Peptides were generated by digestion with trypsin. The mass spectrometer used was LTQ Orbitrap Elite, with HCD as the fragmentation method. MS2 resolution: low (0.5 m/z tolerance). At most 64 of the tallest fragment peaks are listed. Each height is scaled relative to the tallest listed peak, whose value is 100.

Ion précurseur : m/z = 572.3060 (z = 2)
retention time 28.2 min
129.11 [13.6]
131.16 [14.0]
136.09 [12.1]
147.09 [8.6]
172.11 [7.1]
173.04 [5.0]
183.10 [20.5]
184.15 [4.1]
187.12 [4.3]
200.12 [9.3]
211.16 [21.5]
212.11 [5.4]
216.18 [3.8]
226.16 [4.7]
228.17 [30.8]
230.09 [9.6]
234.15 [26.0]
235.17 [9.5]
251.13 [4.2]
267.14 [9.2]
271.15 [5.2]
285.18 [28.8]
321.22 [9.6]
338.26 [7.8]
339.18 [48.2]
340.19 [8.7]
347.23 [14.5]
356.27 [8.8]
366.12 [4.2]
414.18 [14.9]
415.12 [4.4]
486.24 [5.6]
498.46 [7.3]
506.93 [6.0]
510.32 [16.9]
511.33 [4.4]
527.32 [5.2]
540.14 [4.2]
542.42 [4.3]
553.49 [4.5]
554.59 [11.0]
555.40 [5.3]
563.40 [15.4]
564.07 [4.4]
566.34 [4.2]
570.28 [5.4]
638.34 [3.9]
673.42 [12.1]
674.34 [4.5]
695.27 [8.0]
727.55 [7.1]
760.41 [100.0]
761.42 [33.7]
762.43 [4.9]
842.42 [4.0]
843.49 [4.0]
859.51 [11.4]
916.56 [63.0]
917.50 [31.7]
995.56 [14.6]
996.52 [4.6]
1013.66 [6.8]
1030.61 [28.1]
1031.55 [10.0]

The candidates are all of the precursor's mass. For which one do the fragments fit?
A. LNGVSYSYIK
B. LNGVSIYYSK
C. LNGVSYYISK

It is C, LNGVSYYISK.

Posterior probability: 99%
Peaks accounted for:
y1 +K 147.09
y2 +S 234.15
y3 +I 347.23
y4 +Y 510.32
y5 +Y 673.42
y6 +S 760.41
y7 +V 859.51
y8 +G 916.56
y9 +N 1030.61
b2 +LN 228.17
b3 +G 285.18
y1-18 129.11
y2-18 216.18
y7-17 842.42
b2-17 211.16
b3-18 267.14
a2 200.12
a4 356.27
precursor-18^2 563.40
imm(Y) 136.09
y4 iso1 511.33
y5 iso1 674.34
y6 iso1 761.42
y8 iso1 917.50
y9 iso1 1031.55